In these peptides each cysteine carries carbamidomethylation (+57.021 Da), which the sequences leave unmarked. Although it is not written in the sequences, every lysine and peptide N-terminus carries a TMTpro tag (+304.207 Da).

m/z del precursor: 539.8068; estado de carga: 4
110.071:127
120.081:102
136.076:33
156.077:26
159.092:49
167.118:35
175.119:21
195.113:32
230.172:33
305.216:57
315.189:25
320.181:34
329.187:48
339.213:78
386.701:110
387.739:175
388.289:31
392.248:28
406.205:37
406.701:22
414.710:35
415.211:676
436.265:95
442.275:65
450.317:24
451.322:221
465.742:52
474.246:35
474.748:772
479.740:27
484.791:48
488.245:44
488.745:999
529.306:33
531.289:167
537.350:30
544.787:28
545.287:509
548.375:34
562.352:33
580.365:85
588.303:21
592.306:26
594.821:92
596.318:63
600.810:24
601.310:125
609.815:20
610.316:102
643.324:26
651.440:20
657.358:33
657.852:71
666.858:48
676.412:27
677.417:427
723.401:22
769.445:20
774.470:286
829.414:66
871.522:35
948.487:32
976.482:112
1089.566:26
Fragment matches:
y1+ +K	451.322
y2+ +E	580.365
y3+ +P	677.417
y3++	339.213
y4+ +P	774.470
y4++	387.739
y5+ +P	871.522
y5++	436.265
y6++ +P	484.791
b1+ +H	442.275
b2+ +S	529.306
b3++ +Q	329.187
b4++ +N(+0.98)	386.701
b5+ +G	829.414
b5++	415.211
b6+ +F	976.482
b6++	488.745
b7+ +I	1089.566
b7++	545.287
b8++ +V	594.821
y2-H2O+	562.352
b3-H2O++	320.181
b5-H2O++	406.205
b5-NH3++	406.701
b6-H2O++	479.740
a6+	948.487
PP-CO internal	167.118
PP internal	195.113
imm(H)	110.071
imm(F)	120.081
cleaved tag	305.216
What it could be:
1. HSQN(+0.98)GFIVPPPPEK 0.99
PTMs: deamidation on N4
Molecular formula: C87[13C]14H156N20[15N]4O27
Calculated mass: 2155.1923 Da
Error: +2.7 ppm
Matched intensity: 69%
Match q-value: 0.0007
Protein match: Sorting nexin-1 (SNX1, Q13596)
Residues: 201-214
Protein's organism: Homo sapiens
Stretches of unproven order: none

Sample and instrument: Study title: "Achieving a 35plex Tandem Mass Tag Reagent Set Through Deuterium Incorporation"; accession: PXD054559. Taxon: Homo sapiens. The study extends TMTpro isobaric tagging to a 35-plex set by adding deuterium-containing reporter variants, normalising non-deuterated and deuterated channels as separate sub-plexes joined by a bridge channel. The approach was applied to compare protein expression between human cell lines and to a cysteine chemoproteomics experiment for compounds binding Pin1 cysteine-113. Digestion enzyme: trypsin. Fragmentation mode: HCD.